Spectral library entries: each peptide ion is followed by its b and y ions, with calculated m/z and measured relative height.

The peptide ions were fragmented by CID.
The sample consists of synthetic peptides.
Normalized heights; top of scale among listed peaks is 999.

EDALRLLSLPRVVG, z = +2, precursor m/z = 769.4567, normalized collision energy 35
[527.3300, 50] "y5"
[555.3613, 20] "y10++"
[585.2991, 20] "b5"
[611.9033, 10] "y11++"
[632.8723, 80] "b11++"
[640.4141, 20] "y6"
[647.4219, 999] "y12++"
[682.4064, 30] "b12++"
[698.3832, 10] "b6"
[704.9354, 140] "y13++"
[727.4461, 60] "y7"
[731.9407, 60] "b13++"
[811.4672, 20] "b7"
[840.5302, 50] "y8"
[898.4993, 10] "b8"
[953.6143, 70] "y9"
[1011.5833, 80] "b9"

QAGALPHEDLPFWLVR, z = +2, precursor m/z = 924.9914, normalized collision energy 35
[387.2714, 100] "y3"
[441.2456, 100] "b5"
[573.3508, 50] "y4"
[656.3458, 150] "y10++"
[704.8723, 699] "y11++"
[761.4142, 250] "y12++"
[788.4014, 50] "b14++"
[796.9328, 100] "y13++"
[804.3999, 50] "b8"
[817.4719, 500] "y6"
[825.4435, 300] "y14++"
[860.9621, 200] "y15++"
[930.5560, 250] "y7"
[1032.5109, 150] "b10"
[1045.5829, 200] "y8"
[1174.6255, 250] "y9"
[1311.6844, 100] "y10"
[1408.7372, 999] "y11"

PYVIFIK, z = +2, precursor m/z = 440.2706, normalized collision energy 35
[147.1128, 60] "y1"
[260.1969, 60] "y2"
[261.1234, 340] "b2"
[310.2125, 10] "y5++"
[360.1918, 150] "b3"
[391.7442, 50] "y6++"
[407.2653, 100] "y3"
[473.2758, 60] "b4"
[520.3494, 270] "y4"
[619.4178, 999] "y5"
[620.3442, 460] "b5"
[733.4283, 80] "b6"
[782.4811, 360] "y6"

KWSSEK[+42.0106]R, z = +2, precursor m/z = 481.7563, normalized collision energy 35
[175.1190, 60] "y1"
[281.1532, 20] "y4++"
[309.6477, 20] "b5++"
[315.1815, 70] "b2"
[324.6692, 30] "y5++"
[345.2245, 300] "y2"
[394.7005, 70] "b6++"
[402.2136, 80] "b3"
[417.7089, 150] "y6++"
[489.2456, 20] "b4"
[561.2991, 130] "y4"
[618.2882, 170] "b5"
[648.3311, 689] "y5"
[788.3937, 40] "b6"
[834.4105, 999] "y6"

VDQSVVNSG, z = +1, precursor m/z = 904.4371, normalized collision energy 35
[343.1612, 130] "b3"
[376.1827, 30] "y4"
[430.1932, 90] "b4"
[475.2511, 60] "y5"
[529.2617, 849] "b5"
[562.2831, 100] "y6"
[628.3301, 999] "b6"
[690.3417, 150] "y7"
[742.3730, 729] "b7"
[805.3687, 20] "y8"
[829.4050, 969] "b8"

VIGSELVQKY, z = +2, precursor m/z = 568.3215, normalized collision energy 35
[182.0812, 90] "y1"
[213.1598, 200] "b2"
[270.1812, 30] "b3"
[310.1761, 210] "y2"
[357.2133, 30] "b4"
[438.2347, 160] "y3"
[462.2453, 20] "y8++"
[477.7846, 320] "b9++"
[486.2558, 90] "b5"
[518.7873, 90] "y9++"
[537.3031, 120] "y4"
[599.3399, 130] "b6"
[650.3872, 80] "y5"
[698.4083, 230] "b7"
[779.4298, 70] "y6"
[826.4669, 430] "b8"
[866.4618, 40] "y7"
[923.4833, 999] "y8"
[954.5618, 310] "b9"
[1036.5674, 10] "y9"

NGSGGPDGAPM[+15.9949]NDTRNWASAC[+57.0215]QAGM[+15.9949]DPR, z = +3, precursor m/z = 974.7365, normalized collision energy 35
[272.1717, 40] "y2"
[373.1466, 20] "b5"
[387.1987, 20] "y3"
[475.6946, 10] "y8++"
[534.2341, 10] "y4"
[585.2263, 90] "b7"
[590.2477, 20] "y11++"
[591.2555, 90] "y5"
[642.2478, 40] "b8"
[662.2927, 80] "y6"
[683.2874, 10] "y12++"
[713.2849, 90] "b9"
[722.2995, 20] "b15++"
[740.3088, 20] "y13++"
[779.3210, 50] "b16++"
[790.3512, 60] "y7"
[810.3376, 10] "b10"
[818.3594, 40] "y14++"
[868.8832, 320] "y15++"
[872.3606, 80] "b17++"
[907.8792, 130] "b18++"
[926.3967, 50] "y16++"
[950.3818, 130] "y8"
[951.3952, 110] "b19++"
[957.3730, 180] "b11"
[1021.4190, 80] "y9"
[1056.9358, 10] "y18++"
[1066.9291, 40] "b21++"
[1071.4160, 10] "b12"
[1105.4623, 999] "y19++"
[1108.4510, 240] "y10"
[1130.9584, 70] "b22++"
[1140.9808, 120] "y20++"
[1166.4769, 80] "b23++"
[1169.4916, 370] "y21++"
[1179.4882, 130] "y11"
[1186.4430, 100] "b13"
[1227.0050, 20] "y22++"
[1268.5054, 50] "b25++"
[1275.5314, 230] "y23++"
[1287.4906, 20] "b14"
[1304.0421, 90] "y24++"
[1326.0188, 999] "b26++"
[1332.5529, 170] "y25++"
[1365.5674, 30] "y12"
[1374.5452, 10] "b27++"
[1376.0688, 10] "y26++"
[1443.5917, 10] "b15"
[1743.7140, 10] "b17"
[1814.7511, 20] "b18"

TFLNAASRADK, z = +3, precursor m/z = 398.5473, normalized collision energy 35
[249.1234, 120] "b2"
[359.6957, 10] "y7++"
[416.7172, 110] "y8++"
[473.2592, 999] "y9++"
[546.7935, 80] "y10++"
[547.2875, 50] "b5"

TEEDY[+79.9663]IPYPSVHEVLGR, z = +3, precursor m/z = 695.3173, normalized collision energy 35
[231.0975, 140] "b2"
[232.1404, 30] "y2"
[345.2245, 30] "y3"
[355.7008, 20] "y6++"
[360.1401, 60] "b3"
[405.2350, 10] "y7++"
[444.2929, 40] "y4"
[448.7511, 30] "y8++"
[475.1671, 50] "b4"
[497.2774, 470] "y9++"
[573.3355, 460] "y5"
[578.8091, 140] "y10++"
[627.3355, 999] "y11++"
[683.8775, 639] "y12++"
[710.3944, 70] "y6"
[718.1967, 100] "b5"
[756.3082, 30] "b12++"
[805.3923, 230] "y13++"
[809.4628, 20] "y7"
[820.8295, 20] "b13++"
[831.2808, 210] "b6"
[862.9058, 609] "y14++"
[870.3636, 30] "b14++"
[896.4948, 30] "y8"
[926.9057, 20] "b15++"
[927.4271, 490] "y15++"
[928.3336, 60] "b7"
[955.4164, 30] "b16++"
[993.5476, 200] "y9"
[1091.3969, 100] "b8"
[1253.6637, 70] "y11"

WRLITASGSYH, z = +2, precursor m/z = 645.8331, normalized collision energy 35
[319.1401, 90] "y2"
[343.1877, 60] "b2"
[406.1721, 20] "y3"
[456.2718, 20] "b3"
[463.1936, 70] "y4"
[550.2256, 110] "y5"
[552.7935, 30] "y10++"
[568.2984, 20] "b10++"
[569.3558, 130] "b4"
[621.2627, 80] "y6"
[670.4035, 50] "b5"
[722.3104, 130] "y7"
[741.4406, 110] "b6"
[828.4727, 90] "b7"
[835.3945, 30] "y8"
[885.4941, 70] "b8"
[948.4785, 100] "y9"
[972.5261, 220] "b9"
[1135.5895, 999] "b10"

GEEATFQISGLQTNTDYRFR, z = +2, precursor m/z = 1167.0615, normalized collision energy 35
[478.2885, 20] "y3"
[488.1987, 20] "b5"
[635.2672, 20] "b6"
[641.3518, 999] "y4"
[657.3335, 10] "y10++"
[685.8442, 20] "y11++"
[729.3602, 50] "y12++"
[756.3787, 30] "y5"
[763.3257, 30] "b7"
[785.9023, 50] "y13++"
[849.9315, 50] "y14++"
[857.4265, 30] "y6"
[876.4098, 70] "b8"
[923.4658, 60] "y15++"
[963.4418, 30] "b9"
[971.4694, 30] "y7"
[973.9896, 80] "y16++"
[1006.4714, 20] "b18++"
[1009.5081, 699] "y17++"
[1020.4633, 40] "b10"
[1072.5171, 30] "y8"
[1074.0294, 699] "y18++"
[1080.0056, 10] "b19++"
[1133.5474, 60] "b11"
[1138.5508, 20] "y19++"
[1200.5756, 30] "y9"
[1261.6060, 30] "b12"
[1313.6597, 10] "y10"
[1362.6536, 20] "b13"
[1370.6812, 50] "y11"
[1457.7131, 60] "y12"
[1570.7972, 30] "y13"
[1577.7441, 10] "b15"
[1692.7711, 240] "b16"

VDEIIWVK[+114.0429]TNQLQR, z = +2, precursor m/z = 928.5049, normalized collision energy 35
[303.1775, 60] "y2"
[344.1452, 90] "b3"
[416.2616, 130] "y3"
[457.2293, 220] "b4"
[501.2780, 50] "y7++"
[544.3202, 120] "y4"
[550.8122, 40] "y8++"
[570.3134, 140] "b5"
[643.8518, 190] "y9++"
[658.3631, 310] "y5"
[700.3939, 170] "y10++"
[756.3926, 300] "b6"
[759.4108, 589] "y6"
[821.4572, 80] "y12++"
[855.4611, 290] "b7"
[878.9706, 20] "y13++"
[1001.5486, 999] "y7"
[1097.5990, 130] "b8"
[1100.6171, 569] "y8"
[1198.6466, 40] "b9"
[1286.6964, 889] "y9"
[1312.6896, 30] "b10"
[1399.7805, 150] "y10"
[1440.7482, 50] "b11"
[1553.8323, 40] "b12"
[1681.8907, 70] "b13"

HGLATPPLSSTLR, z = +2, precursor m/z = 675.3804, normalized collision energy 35
[195.0876, 50] "b2"
[308.1717, 110] "b3"
[379.2088, 130] "b4"
[435.7558, 70] "y8++"
[476.2827, 10] "y4"
[480.2565, 290] "b5"
[481.2587, 50] "b10++"
[486.2797, 20] "y9++"
[531.7825, 10] "b11++"
[563.3148, 20] "y5"
[577.3093, 20] "b6"
[578.3402, 10] "y11++"
[588.3246, 20] "b12++"
[773.4516, 50] "y7"
[787.4461, 20] "b8"
[870.5043, 999] "y8"
[971.5520, 330] "y9"
[1042.5891, 340] "y10"
[1155.6732, 210] "y11"
[1175.6418, 40] "b12"
[1212.6947, 120] "y12"